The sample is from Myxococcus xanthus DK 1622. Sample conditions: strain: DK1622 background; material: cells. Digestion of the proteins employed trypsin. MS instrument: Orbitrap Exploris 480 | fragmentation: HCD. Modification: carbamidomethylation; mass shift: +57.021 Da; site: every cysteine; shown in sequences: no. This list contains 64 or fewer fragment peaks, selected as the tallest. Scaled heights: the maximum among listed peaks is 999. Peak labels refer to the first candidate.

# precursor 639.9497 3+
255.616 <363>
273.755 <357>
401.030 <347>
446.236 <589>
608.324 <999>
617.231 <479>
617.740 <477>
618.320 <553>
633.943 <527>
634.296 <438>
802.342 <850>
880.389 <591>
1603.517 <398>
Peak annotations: {"446.236": "y4", "618.320": "y6", "802.342": "y15++", "880.389": "y17++", "633.943": "precursor-H2O+++"}
Peptide call: GTGVNQDGHSESMTAPSSR
Est. probability: 60%